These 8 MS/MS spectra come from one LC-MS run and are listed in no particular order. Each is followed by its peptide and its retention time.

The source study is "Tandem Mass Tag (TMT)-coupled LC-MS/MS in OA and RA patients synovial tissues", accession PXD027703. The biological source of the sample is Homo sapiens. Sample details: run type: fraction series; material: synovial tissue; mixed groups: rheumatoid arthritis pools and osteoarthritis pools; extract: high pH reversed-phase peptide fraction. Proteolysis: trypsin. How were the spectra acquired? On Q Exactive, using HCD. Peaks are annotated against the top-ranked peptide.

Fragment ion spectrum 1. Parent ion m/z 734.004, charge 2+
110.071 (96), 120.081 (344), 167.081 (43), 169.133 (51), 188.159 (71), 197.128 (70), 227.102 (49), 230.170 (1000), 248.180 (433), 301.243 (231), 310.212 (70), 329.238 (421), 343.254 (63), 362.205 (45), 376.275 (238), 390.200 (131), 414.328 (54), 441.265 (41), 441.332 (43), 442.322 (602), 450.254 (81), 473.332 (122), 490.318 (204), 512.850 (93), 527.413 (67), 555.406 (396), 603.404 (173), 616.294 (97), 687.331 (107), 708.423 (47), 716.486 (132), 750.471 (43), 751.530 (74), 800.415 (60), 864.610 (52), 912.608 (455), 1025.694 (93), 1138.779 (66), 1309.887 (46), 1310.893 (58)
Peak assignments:
376.275	y1 +K[+229.1629]
490.318	y2 +N
603.404	y3 +L
716.486	y4 +L
912.608	y6 +PV
1025.694	y7 +L
1138.779	y8 +L
329.238	b1 +[+229.1629]-V
442.322	b2 +L
555.406	b3 +L
751.530	b5 +PV
864.610	b6 +L
301.243	a1
414.328	a2
527.413	a3
169.133	PV-28 internal
197.128	PV internal
310.212	LPV internal
230.170	cleaved tag
Top candidate: [+229.1629]-VLLPVLLNK[+229.1629] (probable, 90%)
tR = 53.2 min

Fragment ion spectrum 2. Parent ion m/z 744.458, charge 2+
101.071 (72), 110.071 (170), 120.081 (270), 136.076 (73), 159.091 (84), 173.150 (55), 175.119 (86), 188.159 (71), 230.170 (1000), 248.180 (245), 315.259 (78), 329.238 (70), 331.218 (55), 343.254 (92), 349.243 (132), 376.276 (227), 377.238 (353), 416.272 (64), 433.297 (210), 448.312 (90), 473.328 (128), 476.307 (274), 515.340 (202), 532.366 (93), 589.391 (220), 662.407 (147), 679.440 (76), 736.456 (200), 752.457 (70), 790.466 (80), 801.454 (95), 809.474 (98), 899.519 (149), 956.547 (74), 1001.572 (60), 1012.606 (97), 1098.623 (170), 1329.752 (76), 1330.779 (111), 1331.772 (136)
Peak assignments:
376.276	y1 +K[+229.1629]
433.297	y2 +G
532.366	y3 +V
679.440	y4 +F
736.456	y5 +G
899.519	y6 +Y
1012.606	y7 +L
377.238	b1 +[+229.1629]-F
476.307	b2 +V
589.391	b3 +L
752.457	b4 +Y
809.474	b5 +G
956.547	b6 +F
416.272	y2-17
515.340	y3-17
662.407	y4-17
349.243	a1
448.312	a2
120.081	imm F
136.076	imm Y
230.170	cleaved tag
Top candidate: [+229.1629]-FVLYGFVGK[+229.1629] (confident, 99%)
tR = 52.5 min

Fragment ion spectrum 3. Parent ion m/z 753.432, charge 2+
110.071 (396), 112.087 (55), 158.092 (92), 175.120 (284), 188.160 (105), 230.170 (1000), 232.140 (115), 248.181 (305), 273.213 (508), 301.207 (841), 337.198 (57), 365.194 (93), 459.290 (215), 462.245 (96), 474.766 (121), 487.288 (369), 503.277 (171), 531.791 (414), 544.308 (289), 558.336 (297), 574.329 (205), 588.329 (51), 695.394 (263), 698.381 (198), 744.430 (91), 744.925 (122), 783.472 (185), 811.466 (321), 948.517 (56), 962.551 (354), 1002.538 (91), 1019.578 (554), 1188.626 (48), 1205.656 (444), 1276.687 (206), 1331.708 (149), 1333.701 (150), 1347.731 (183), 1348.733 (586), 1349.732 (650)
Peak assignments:
175.120	y1 +R
232.140	y2 +G
558.336	y6
695.394	y7 +H
962.551	y10 +PGL
1019.578	y11 +G
1205.656	y12 +W
301.207	b1 +[+229.1629]-A
487.288	b2 +W
544.308	b3 +G
698.381	b5 +PG
811.466	b6 +L
948.517	b7 +H
474.766	b7^2+
503.277	b8^2+ +G
531.791	b9^2+ +G
588.329	b10^2+ +I
158.092	y1-17
1188.626	y12-17
273.213	a1
459.290	a2
783.472	a6
744.430	precursor-18^2+
365.194	GLHG internal
462.245	PGLHG internal
110.071	imm H
112.087	imm R-17
230.170	cleaved tag
744.925	precursor-18^2+ M+1
Top candidate: [+229.1629]-AWGPGLHGGIVGR (confident, 99%)
tR = 29.1 min

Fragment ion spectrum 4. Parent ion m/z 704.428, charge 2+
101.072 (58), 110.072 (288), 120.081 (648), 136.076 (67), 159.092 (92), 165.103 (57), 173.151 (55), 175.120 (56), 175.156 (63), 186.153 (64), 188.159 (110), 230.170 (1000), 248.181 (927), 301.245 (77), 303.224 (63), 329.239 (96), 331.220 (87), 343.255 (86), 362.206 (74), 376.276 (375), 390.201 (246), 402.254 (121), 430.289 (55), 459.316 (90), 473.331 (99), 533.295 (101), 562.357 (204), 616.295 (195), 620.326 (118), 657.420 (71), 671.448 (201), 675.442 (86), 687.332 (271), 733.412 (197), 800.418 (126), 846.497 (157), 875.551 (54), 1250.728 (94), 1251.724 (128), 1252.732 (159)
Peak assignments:
376.276	y1 +K[+229.1629]
562.357	y2 +W
675.442	y3 +L
875.551	y5 +SL
331.220	b1 +[+229.1629]-T
402.254	b2 +A
533.295	b3 +M
620.326	b4 +S
733.412	b5 +L
846.497	b6 +L
303.224	a1
159.092	imm W
230.170	cleaved tag
Top candidate: [+229.1629]-TAMSLLWK[+229.1629] (confident, 99%)
tR = 45.5 min

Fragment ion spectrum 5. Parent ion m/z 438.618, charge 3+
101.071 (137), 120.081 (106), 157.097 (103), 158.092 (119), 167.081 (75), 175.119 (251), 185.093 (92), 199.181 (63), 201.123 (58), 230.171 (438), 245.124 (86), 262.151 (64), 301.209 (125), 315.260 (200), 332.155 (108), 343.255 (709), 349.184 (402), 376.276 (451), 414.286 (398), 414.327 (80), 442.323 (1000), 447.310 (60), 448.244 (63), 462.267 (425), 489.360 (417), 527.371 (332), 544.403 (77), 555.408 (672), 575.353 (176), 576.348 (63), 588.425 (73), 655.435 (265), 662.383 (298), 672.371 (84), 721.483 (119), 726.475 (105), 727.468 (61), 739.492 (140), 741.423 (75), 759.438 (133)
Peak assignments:
175.119	y1 +R
262.151	y2 +S
349.184	y3 +S
462.267	y4 +I
575.353	y5 +L
662.383	y6 +S
759.438	y7 +P
343.255	b1 +[+229.1629]-L
442.323	b2 +V
555.408	b3 +L
739.492	b5 +PS
158.092	y1-17
245.124	y2-17
332.155	y3-17
741.423	y7-18
721.483	b5-18
315.260	a1
414.327	a2
157.097	PS-28 internal
167.081	PS-18 internal
185.093	PS internal
201.123	SL internal
230.171	cleaved tag
Top candidate: [+229.1629]-LVLPSLISSR (confident, 99%)
tR = 44.4 min

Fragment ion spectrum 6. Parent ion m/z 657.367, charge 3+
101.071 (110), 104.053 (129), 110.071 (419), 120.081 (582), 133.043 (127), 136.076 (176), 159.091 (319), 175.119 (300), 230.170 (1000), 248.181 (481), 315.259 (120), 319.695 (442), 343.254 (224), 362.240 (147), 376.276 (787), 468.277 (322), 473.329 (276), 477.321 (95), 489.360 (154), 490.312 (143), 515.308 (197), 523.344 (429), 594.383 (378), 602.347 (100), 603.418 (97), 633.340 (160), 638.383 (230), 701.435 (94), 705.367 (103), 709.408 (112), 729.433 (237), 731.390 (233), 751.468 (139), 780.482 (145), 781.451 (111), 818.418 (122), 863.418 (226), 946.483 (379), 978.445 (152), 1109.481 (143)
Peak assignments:
376.276	y1 +K[+229.1629]
523.344	y2 +F
594.383	y3 +A
780.482	y5 +SV
602.347	b3 +[+229.1629]-WVS
731.390	b4 +E
818.418	b5 +S
946.483	b6 +Q
101.071	imm Q
104.053	imm M
120.081	imm F
159.091	imm W
230.170	cleaved tag
Top candidate: [+229.1629]-WVSESQIMSVAFK[+229.1629] (confident, 99%)
tR = 52.6 min

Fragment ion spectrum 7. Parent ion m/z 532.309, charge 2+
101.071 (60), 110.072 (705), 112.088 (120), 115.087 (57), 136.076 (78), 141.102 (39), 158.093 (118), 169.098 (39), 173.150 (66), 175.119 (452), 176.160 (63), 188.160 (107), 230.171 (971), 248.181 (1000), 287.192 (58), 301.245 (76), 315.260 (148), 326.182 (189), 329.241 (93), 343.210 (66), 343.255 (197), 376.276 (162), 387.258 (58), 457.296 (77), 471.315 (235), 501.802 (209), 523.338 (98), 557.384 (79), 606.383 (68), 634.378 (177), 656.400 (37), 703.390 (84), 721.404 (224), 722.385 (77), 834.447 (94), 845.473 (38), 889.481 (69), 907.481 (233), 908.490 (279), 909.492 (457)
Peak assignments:
175.119	y1 +R
343.210	y3 +PA
343.255	b1 +[+229.1629]-I
471.315	b2 +Q
634.378	b3 +Y
721.404	b4 +S
158.093	y1-17
326.182	y3-17
315.260	a1
606.383	a3
101.071	imm Q
112.088	imm R-17
136.076	imm Y
230.171	cleaved tag
Top candidate: [+229.1629]-IQYSPAR (confident, 98%)
tR = 20.6 min

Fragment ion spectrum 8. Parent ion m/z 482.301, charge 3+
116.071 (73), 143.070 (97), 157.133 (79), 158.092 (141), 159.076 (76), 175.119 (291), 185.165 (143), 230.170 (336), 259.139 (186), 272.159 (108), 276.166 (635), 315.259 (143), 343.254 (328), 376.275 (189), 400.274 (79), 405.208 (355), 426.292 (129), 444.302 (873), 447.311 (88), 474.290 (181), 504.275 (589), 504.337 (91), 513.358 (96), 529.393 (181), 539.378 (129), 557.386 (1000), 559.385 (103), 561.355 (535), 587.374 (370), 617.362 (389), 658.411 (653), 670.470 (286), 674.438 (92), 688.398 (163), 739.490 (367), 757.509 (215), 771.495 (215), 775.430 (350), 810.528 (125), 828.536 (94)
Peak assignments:
175.119	y1 +R
276.166	y2 +T
405.208	y3 +E
504.275	y4 +V
617.362	y5 +L
688.398	y6 +A
775.430	y7 +S
343.254	b1 +[+229.1629]-I
444.302	b2 +T
557.386	b3 +L
670.470	b4 +L
828.536	b6 +SA
158.092	y1-17
259.139	y2-17
426.292	b2-18
539.378	b3-18
739.490	b5-18
810.528	b6-18
315.259	a1
529.393	a3
159.076	SA internal
272.159	LSA internal
230.170	cleaved tag
Top candidate: [+229.1629]-ITLLSALVETR (confident, 99%)
tR = 55.5 min